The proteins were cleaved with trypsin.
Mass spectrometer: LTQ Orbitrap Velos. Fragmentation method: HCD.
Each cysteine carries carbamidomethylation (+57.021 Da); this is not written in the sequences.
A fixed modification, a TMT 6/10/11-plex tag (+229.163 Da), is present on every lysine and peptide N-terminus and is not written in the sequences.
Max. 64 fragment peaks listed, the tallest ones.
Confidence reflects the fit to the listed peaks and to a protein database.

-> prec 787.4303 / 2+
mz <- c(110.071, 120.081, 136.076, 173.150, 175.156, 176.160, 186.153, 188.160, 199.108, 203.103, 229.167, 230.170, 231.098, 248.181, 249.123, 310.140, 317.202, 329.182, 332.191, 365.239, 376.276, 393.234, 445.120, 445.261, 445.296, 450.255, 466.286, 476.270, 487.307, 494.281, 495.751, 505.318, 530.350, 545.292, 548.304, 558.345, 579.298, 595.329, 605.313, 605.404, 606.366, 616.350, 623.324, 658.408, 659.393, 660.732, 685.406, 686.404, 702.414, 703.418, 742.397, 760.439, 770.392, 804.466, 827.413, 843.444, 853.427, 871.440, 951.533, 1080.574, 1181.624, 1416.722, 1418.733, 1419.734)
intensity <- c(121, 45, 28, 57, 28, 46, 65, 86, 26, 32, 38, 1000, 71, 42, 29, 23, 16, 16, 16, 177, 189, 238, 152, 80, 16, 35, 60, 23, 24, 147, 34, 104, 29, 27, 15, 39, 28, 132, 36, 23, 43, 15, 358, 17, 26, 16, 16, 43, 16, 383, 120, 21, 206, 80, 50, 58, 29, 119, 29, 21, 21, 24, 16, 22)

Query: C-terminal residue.
Lysine, written K.

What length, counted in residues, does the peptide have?
Length: 9 residues.

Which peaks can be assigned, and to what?
376.276 (y1 +K), 505.318 (y2 +E), 606.366 (y3 +T), 703.418 (y4 +P), 804.466 (y5 +T), 951.533 (y6 +F), 476.270 (y6(2+)), 1080.574 (y7 +E), 1181.624 (y8 +T), 393.234 (b1 +Y), 494.281 (b2 +T), 623.324 (b3 +E), 770.392 (b4 +F), 871.440 (b5 +T), 487.307 (y2-18), 685.406 (y4-18), 605.313 (b3-18), 853.427 (b5-18), 365.239 (a1), 466.286 (a2), 595.329 (a3), 742.397 (a4), 843.444 (a5), 199.108 (internal-TP), 203.103 (internal-TE-28), 231.098 (internal-TE), 249.123 (internal-FT), 120.081 (Imm-F), 136.076 (Imm-Y), 230.170 (intact tag)

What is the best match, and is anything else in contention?
YTEFTPTEK
Probability correct: 0.99

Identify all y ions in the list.
y1, y2, y3, y4, y5, y6, y7 and y8.

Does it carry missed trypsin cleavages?
The peptide contains none.